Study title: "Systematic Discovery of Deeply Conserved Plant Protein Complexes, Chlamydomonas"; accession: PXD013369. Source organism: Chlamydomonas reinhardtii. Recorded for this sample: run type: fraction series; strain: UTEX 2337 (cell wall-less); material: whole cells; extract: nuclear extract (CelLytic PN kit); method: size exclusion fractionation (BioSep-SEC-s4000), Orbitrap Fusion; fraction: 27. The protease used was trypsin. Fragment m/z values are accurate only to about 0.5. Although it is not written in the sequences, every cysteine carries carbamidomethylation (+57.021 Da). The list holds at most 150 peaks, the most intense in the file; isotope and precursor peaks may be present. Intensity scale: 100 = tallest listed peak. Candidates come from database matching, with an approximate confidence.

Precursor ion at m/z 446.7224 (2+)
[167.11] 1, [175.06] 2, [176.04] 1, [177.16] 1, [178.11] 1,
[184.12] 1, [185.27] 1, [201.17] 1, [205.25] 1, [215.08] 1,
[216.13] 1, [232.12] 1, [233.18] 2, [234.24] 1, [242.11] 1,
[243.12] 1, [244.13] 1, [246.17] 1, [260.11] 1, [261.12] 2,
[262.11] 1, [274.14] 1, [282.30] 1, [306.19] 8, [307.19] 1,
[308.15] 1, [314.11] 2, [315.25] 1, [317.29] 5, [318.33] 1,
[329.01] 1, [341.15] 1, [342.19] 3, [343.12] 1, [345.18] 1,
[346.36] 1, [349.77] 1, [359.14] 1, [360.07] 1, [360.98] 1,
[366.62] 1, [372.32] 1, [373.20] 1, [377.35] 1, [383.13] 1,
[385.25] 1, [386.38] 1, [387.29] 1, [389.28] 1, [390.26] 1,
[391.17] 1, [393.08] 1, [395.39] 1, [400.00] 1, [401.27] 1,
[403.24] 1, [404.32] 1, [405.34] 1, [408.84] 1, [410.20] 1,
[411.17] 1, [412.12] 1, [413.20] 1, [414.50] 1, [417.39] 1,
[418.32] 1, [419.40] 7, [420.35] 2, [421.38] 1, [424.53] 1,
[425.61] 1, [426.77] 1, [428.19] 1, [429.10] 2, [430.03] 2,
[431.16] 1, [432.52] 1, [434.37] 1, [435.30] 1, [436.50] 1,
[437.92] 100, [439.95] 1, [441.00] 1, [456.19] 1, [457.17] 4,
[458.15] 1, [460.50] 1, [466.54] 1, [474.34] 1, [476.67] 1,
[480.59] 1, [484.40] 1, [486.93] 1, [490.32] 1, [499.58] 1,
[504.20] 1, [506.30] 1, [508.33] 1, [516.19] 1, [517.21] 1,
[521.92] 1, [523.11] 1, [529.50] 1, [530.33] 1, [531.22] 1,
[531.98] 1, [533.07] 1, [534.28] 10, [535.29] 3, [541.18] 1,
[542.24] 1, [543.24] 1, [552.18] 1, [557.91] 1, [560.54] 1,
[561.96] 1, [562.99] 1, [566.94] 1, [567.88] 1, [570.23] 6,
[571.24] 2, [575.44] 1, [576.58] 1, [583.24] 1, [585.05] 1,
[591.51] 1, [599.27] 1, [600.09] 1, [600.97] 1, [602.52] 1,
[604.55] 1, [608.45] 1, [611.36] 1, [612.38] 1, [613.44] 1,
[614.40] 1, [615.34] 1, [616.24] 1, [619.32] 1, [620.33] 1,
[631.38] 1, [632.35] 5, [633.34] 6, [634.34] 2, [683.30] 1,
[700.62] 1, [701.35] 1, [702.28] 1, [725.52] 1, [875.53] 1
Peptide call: QMVDLMR
Est. probability: 0.99
Modifications: none; Formula: C36H65N11O11S2; Calculated mass: 891.4306 Da; Precursor error: -0.4 ppm; Explained intensity: 71%; Cleavages seen: 5 of 6; Source protein: GrpE protein homolog (CGE1, Q945T1); Residues: 184-190; Measured neutral mass: 891.430 Da
Explained peaks: 175.06 -> y_1+; 306.19 -> y_2+; 317.29 -> y_5++; 342.19 -> b_3-NH3+; 419.40 -> y_3+; 420.35 -> y_3+ iso1; 437.92 -> precursor-H2O++; 457.17 -> b_4-NH3+; 458.15 -> b_4-NH3+ iso1; 534.28 -> y_4+; 535.29 -> y_4+ iso1; 570.23 -> b_5-NH3+; 571.24 -> b_5-NH3+ iso1; 633.34 -> y_5+; 634.34 -> y_5+ iso1